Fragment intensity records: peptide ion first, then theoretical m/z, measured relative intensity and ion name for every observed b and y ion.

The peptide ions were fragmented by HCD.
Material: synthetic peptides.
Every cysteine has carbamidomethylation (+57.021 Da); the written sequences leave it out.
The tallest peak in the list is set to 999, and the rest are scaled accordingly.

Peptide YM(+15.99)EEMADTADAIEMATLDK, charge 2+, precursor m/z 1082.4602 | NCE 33
147.113 [196] (y1)
262.140 [367] (y2)
311.106 [999] (b2)
375.224 [258] (y3)
440.149 [606] (b3)
476.271 [376] (y4)
547.309 [506] (y5)
569.191 [492] (b4)
678.349 [445] (y6)
700.232 [69] (b5)
807.392 [474] (y7)
920.476 [216] (y8)
991.513 [265] (y9)
1106.540 [269] (y10)
1177.577 [251] (y11)
1278.625 [225] (y12)
1393.651 [315] (y13)
1464.689 [277] (y14)
1595.729 [160] (y15)
1853.814 [53] (y17)

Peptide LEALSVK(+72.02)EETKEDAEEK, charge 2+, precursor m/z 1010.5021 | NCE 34
147.113 [360] (y1)
243.134 [999] (b2)
276.155 [330] (y2)
314.171 [977] (b3)
405.198 [183] (y3)
476.235 [302] (y4)
591.262 [196] (y5)
949.447 [279] (y8)
1207.532 [587] (y10)
1407.649 [529] (y11)
1506.717 [227] (y12)
1593.749 [417] (y13)

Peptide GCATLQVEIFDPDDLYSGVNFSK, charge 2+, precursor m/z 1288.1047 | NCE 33
147.113 [205] (y1)
218.059 [211] (b2)
381.213 [196] (y3)
390.144 [157] (b4)
495.256 [352] (y4)
503.228 [146] (b5)
594.325 [114] (y5)
651.346 [147] (y6)
738.378 [466] (y7)
901.441 [220] (y8)
1014.525 [149] (y9)
1129.552 [212] (y10)
1341.632 [999] (y12)

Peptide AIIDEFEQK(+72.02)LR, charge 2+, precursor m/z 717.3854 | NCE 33
175.119 [199] (y1)
185.128 [490] (b2)
288.203 [121] (y2)
298.213 [38] (b3)
413.239 [44] (b4)
446.748 [11] (y6^2)
488.319 [146] (y3)
542.282 [21] (b5)
616.378 [280] (y4)
625.325 [16] (y9^2)
689.350 [13] (b6)
745.420 [346] (y5)
892.489 [491] (y6)
1021.531 [360] (y7)
1136.558 [999] (y8)
1249.642 [501] (y9)
1259.652 [14] (b10)

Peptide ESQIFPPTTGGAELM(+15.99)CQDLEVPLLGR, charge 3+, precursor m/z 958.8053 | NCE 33
175.119 [232] (y1)
232.140 [200] (y2)
345.140 [296] (b3)
345.224 [105] (y3)
458.225 [168] (b4)
555.361 [999] (y5)
605.293 [76] (b5)
654.430 [305] (y6)
783.472 [212] (y7)
896.556 [202] (y8)
987.985 [389] (y18^2)
1011.583 [161] (y9)
1139.642 [91] (y10)

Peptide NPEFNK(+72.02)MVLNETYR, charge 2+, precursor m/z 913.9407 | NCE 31
175.119 [681] (y1)
212.103 [675] (b2)
338.182 [69] (y2)
341.146 [273] (b3)
439.230 [160] (y3)
488.214 [209] (b4)
568.273 [187] (y4)
602.257 [148] (b5)
682.315 [868] (y5)
795.400 [686] (y6)
802.373 [154] (b6)
808.393 [18] (y12^2)
856.919 [119] (y13^2)
894.468 [999] (y7)
933.413 [18] (b7)
1025.508 [533] (y8)
1225.625 [190] (y9)
1339.667 [406] (y10)
1486.736 [562] (y11)
1489.699 [35] (b12)
1615.778 [113] (y12)
1712.831 [19] (y13)

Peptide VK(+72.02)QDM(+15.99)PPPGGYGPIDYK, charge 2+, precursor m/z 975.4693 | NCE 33
147.113 [113] (y1)
300.192 [380] (b2)
310.176 [235] (y2)
425.203 [134] (y3)
428.250 [85] (b3)
533.764 [29] (y10^2)
543.277 [187] (b4)
630.817 [99] (y12^2)
635.340 [120] (y5)
690.313 [106] (b5)
692.361 [171] (y6)
855.425 [78] (y7)
912.446 [42] (y8)
969.468 [97] (y9)
1066.520 [292] (y10)
1163.573 [520] (y11)
1260.626 [999] (y12)
1407.661 [45] (y13)
1522.688 [37] (y14)

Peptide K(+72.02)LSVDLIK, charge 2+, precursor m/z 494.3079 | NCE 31
147.113 [292] (y1)
260.197 [103] (y2)
308.171 [3] (b5^2)
314.207 [159] (b2)
373.281 [74] (y3)
401.239 [72] (b3)
421.255 [7] (b7^2)
488.308 [48] (y4)
500.308 [64] (b4)
587.376 [52] (y5)
615.335 [60] (b5)
674.408 [999] (y6)
728.419 [39] (b6)
787.492 [214] (y7)
841.503 [12] (b7)

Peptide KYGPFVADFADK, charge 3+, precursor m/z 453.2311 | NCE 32
147.113 [691] (y1)
262.140 [459] (y2)
292.166 [51] (b2)
298.140 [14] (y5^2)
333.177 [269] (y3)
349.187 [158] (b3)
382.211 [75] (b7^2)
383.193 [140] (y7^2)
446.240 [210] (b4)
480.245 [595] (y4)
513.258 [14] (b9^2)
593.308 [740] (b5)
595.272 [600] (y5)
666.309 [999] (y6)
763.414 [37] (b7)
765.378 [118] (y7)

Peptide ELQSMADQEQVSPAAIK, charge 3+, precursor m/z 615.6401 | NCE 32
147.113 [999] (y1)
243.134 [420] (b2)
250.166 [185] (y5^2)
260.197 [163] (y2)
293.682 [171] (y6^2)
331.234 [218] (y3)
458.225 [49] (b4)
499.324 [933] (y5)
660.302 [131] (b6)
685.424 [545] (y7)
775.329 [148] (b7)
813.483 [520] (y8)
858.435 [46] (y16^2)
942.525 [157] (y9)
1032.430 [54] (b9)
1160.489 [22] (b10)